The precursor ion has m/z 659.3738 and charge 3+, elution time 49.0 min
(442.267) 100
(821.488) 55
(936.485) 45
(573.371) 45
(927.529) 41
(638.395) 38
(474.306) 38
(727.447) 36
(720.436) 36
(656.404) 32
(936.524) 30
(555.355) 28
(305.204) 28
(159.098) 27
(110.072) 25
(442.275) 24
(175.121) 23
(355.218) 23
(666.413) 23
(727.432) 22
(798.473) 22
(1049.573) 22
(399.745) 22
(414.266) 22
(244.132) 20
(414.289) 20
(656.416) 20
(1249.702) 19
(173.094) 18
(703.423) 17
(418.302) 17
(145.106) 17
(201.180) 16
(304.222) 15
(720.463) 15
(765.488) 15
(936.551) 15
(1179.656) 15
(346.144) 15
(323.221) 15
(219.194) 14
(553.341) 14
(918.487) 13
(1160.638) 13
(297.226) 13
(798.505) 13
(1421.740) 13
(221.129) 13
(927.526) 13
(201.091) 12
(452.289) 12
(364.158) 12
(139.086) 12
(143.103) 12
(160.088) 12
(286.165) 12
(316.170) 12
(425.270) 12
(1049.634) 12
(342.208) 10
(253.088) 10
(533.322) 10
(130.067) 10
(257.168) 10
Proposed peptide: [iTRAQ8plex]-HITAAEIDTFVSLVR
Reliability: very strong, 99%
Molecular formula: C82[13C]7H146N23[15N]O26; Calculated mass: 1975.1045 Da; Backbone bonds with an ion: 12 of 14; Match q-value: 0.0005; Species: Felis catus; Observed mass: 1975.100 Da
Fragment assignments: y1 = 175.12, y4 = 474.31, y5 = 573.37, y6 = 720.44, y7 = 821.49, y8 = 936.52, y11 = 1249.70, y13 = 1421.74, b1 = 442.28, b2 = 555.36, b3 = 656.40, b4 = 727.45, b5 = 798.47, b5++ = 399.75, b6 = 927.53, y6-NH3 = 703.42, y8-H2O = 918.49, y10-H2O = 1160.64, b3-H2O = 638.40, b4-H2O++ = 355.22, int. TA = 173.09, int. TAA = 244.13, Imm-H = 110.07

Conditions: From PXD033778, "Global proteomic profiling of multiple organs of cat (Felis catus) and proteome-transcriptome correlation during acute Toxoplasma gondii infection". Biological source: Felis catus. Experimental condition: time: 7 days post-infection. Protein digestion was performed with trypsin. The peptides were measured on TripleTOF 5600.